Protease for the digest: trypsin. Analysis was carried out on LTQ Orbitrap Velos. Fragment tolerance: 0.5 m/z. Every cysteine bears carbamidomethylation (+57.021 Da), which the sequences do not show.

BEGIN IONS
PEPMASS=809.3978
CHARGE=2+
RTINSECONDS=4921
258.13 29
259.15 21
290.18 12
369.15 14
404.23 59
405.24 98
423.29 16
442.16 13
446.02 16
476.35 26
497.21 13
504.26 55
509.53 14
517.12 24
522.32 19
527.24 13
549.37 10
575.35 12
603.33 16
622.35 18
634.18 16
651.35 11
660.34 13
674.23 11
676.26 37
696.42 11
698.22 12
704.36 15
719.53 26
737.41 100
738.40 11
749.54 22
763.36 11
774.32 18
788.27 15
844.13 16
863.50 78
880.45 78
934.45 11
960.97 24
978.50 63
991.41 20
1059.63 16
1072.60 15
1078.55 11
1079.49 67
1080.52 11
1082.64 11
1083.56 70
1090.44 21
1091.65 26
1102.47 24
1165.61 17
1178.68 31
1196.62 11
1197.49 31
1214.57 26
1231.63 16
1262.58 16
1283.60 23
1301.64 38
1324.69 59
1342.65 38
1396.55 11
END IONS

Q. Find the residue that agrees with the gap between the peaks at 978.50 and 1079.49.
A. They sit 100.99 apart, and that matches threonine (T) (residue mass 101.05).

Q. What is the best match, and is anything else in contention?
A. QPITVTDCGEIKQE
Estimated probability: 99%

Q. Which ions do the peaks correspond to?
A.
| m/z | ion |
|---|---|
| 258.13 | y2-18 |
| 404.23 | y3 |
| 423.29 | b4-17 |
| 517.12 | y4 |
| 522.32 | b5-17 |
| 622.35 | b6-18 |
| 737.41 | b7-18 |
| 863.50 | y7 |
| 978.50 | y8 |
| 1079.49 | y9 |
| 1080.52 | y9 M+1 |
| 1083.56 | b10-18 |
| 1178.68 | y10 |
| 1196.62 | b11-18 |
| 1214.57 | b11 |
| 1262.58 | y11-17 |
| 1324.69 | b12-18 |
| 1342.65 | b12 |

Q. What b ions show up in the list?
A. b11 and b12.